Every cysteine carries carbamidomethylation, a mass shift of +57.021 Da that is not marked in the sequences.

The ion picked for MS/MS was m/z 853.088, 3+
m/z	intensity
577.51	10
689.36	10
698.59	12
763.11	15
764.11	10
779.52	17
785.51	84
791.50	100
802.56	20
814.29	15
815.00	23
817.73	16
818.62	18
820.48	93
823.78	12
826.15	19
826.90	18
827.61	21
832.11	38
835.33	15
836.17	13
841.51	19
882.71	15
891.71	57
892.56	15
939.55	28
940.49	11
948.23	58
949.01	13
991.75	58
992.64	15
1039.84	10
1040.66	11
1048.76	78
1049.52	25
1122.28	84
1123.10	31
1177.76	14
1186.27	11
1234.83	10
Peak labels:
577.51 y10^2+
689.36 y6
698.59 y12^2+
763.11 y13^2+
791.50 y20^3+
802.56 y7
820.48 y21^3+
826.90 y14^2+
891.71 y15^2+
939.55 y8
940.49 y8 M+1
948.23 y16^2+
991.75 y17^2+
1048.76 y18^2+
1122.28 y19^2+
1186.27 y20^2+
What it could be: {"VSQM[Oxidation]NSLEQELETIHLENEGLK": "99%"}
Elemental formula: C107H177N29O41S
Monoisotopic mass: 2556.2377 Da
Bond coverage: 14 of 21
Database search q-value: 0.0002
Precursor neutral mass: 2556.242 Da
Order not shown by the fragments: L11-E12, T13-I14, E17-K22

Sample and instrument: Recorded for this sample: run type: standard; material: synthetic tryptic peptide pool. Spectra were recorded on Orbitrap Fusion ETD using CID fragmentation. MS2 resolution: low (0.5 m/z tolerance). Origin: chemical peptide synthesis.